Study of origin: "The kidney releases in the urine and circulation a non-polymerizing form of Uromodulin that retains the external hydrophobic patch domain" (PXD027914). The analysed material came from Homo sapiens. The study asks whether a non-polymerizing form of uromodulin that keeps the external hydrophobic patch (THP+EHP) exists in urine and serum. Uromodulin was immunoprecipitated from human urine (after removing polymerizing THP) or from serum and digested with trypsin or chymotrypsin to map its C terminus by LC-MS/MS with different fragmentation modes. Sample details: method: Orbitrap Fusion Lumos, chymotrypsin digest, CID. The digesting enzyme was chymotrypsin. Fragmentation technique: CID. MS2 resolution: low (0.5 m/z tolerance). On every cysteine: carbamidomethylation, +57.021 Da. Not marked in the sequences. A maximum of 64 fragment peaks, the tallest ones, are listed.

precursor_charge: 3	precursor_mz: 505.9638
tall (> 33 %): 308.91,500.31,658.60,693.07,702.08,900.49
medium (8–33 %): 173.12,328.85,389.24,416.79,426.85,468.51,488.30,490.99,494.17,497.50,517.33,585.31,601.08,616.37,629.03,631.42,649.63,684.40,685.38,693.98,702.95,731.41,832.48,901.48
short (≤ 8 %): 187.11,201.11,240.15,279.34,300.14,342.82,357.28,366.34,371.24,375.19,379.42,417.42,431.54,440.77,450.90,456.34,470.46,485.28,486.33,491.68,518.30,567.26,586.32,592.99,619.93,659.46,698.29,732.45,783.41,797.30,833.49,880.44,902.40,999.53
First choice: SLDRLVTDVKEKL (very strong, 99%)
Molecular formula: C66H118N18O22 | Error: +1.8 ppm | Backbone bonds with an ion: 10 of 12 | From protein: Glypican-4 (GPC4, O75487) | Precursor neutral mass: 1514.870 Da | Stretches of unproven order: S1-L2, R4-L5
Labelled peaks:
* 173.12 = a2
* 201.11 = b2
* 308.91 = y5(2+)
* 342.82 = b6(2+)
* 366.34 = y6(2+)
* 371.24 = y3-H2O
* 389.24 = y3
* 416.79 = y7(2+)
* 450.90 = b8(2+)
* 517.33 = y4
* 518.30 = y4 13C
* 567.26 = b5-H2O
* 585.31 = b5
* 586.32 = b5 13C
* 601.08 = y10(2+)
* 616.37 = y5
* 629.03 = b11(2+)
* 658.60 = y11(2+)
* 684.40 = b6
* 685.38 = b6 13C
* 693.07 = b12(2+)
* 731.41 = y6
* 732.45 = y6 13C
* 832.48 = y7
* 833.49 = y7 13C
* 900.49 = b8
* 901.48 = b8 13C
* 999.53 = b9